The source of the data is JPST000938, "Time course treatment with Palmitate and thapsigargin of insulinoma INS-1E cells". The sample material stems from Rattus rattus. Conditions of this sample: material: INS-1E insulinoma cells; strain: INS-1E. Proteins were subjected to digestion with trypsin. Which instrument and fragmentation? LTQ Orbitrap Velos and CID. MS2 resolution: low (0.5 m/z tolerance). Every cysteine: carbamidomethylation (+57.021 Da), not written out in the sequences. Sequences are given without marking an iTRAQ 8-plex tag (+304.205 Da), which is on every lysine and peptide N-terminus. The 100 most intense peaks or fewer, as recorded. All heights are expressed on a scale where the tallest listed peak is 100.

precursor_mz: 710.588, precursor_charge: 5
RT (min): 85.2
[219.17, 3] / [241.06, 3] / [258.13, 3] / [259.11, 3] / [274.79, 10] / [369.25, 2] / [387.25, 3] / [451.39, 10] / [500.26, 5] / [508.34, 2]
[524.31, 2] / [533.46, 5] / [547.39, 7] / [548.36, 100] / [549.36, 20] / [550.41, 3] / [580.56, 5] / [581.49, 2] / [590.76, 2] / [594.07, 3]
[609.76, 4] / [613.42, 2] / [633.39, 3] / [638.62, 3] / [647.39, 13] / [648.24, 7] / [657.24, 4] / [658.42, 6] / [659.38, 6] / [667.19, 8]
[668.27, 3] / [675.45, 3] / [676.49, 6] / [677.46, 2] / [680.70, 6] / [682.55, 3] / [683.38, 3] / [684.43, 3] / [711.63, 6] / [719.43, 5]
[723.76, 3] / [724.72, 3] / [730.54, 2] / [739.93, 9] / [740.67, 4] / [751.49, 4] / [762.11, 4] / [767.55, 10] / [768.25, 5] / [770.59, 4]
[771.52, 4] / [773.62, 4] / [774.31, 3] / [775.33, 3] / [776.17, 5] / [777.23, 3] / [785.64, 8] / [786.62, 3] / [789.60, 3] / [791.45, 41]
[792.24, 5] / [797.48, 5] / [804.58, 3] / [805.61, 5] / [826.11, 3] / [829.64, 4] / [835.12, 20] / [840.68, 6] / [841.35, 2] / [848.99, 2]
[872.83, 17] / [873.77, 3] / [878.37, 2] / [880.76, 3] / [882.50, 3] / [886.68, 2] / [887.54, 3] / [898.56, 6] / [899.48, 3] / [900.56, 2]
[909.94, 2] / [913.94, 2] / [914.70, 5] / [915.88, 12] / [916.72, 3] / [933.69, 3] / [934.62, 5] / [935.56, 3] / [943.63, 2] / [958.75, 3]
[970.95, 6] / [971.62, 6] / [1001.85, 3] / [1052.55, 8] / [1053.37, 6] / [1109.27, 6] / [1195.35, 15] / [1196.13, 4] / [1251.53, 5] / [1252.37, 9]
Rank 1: SLQKDLQEEM[Oxidation]NYITAIIEEQPK, confident, 99%
Theoretical neutral mass: 3547.9212 Da | Cleavages seen: 8 of 21 | Neutral mass: 3547.904 Da | Order not shown by the fragments: S1-Q3, K4-L6, Q7-A15
Interpreted peaks: 548.36 -> y(2); 549.36 -> y(2) iso1; 1195.35 -> b(15)++; 647.39 -> b(6)++; 274.79 -> y(2)++; 451.39 -> y(1); 676.49 -> y(3); 934.62 -> y(5); 805.61 -> y(4); 633.39 -> b(3); 677.46 -> y(3) iso1